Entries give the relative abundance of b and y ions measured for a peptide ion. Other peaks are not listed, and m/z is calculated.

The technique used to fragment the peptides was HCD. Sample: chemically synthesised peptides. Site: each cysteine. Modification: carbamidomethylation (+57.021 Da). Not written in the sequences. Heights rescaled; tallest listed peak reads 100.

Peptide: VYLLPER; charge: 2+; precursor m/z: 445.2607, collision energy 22
175.119	1	y1
257.653	1	y4(2+)
263.139	42	b2
304.162	1	y2
314.195	1	y5(2+)
376.223	18	b3
395.727	4	y6(2+)
401.214	32	y3
489.307	3	b4
514.298	30	y4
627.382	100	y5
790.446	16	y6

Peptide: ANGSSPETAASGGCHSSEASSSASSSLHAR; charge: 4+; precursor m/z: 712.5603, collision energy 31
175.119	12	y1
186.087	49	b2
243.109	22	b3
246.156	21	y2
330.141	9	b4
335.685	13	y6(2+)
379.201	19	y7(2+)
383.215	27	y3
417.173	10	b5
458.236	9	y9(2+)
496.299	19	y4
501.752	12	y10(2+)
545.268	10	y11(2+)
583.331	22	y5
654.617	10	y20(3+)
670.363	57	y6
701.975	10	y22(3+)
735.658	11	y23(3+)
757.395	100	y7
800.869	11	y16(2+)
811.023	93	y25(3+)
828.432	42	y8
840.034	14	y26(3+)
915.464	34	y9
937.906	28	y19(2+)
981.422	79	y20(2+)
1002.496	23	y10
1016.940	68	y21(2+)
1052.459	45	y22(2+)
1089.528	40	y11
1102.983	85	y23(2+)
1160.565	21	y12
1167.504	17	y24(2+)
1216.031	14	y25(2+)
1376.640	14	y14
1463.672	14	y15

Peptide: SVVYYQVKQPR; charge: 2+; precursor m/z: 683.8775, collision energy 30
175.119	12	y1
187.108	76	b2
272.172	61	y2
286.176	61	b3
378.230	7	y6(2+)
400.230	33	y3
449.239	17	b4
459.761	30	y7(2+)
528.325	41	y4
541.293	62	y8(2+)
590.827	74	y9(2+)
627.394	38	y5
640.362	3	y10(2+)
755.452	66	y6
839.430	3	b7
918.516	88	y7
1081.579	100	y8
1095.583	3	b9
1180.647	40	y9

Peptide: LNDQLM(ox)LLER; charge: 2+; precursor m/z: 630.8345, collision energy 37
175.119	96	y1
228.134	73	b2
304.162	64	y2
343.161	65	b3
395.728	2	y6(2+)
417.246	67	y3
471.220	17	b4
530.330	100	y4
584.304	3	b5
677.365	75	y5
731.339	1	b6
790.449	54	y6
918.508	21	y7
1033.535	27	y8
1147.578	11	y9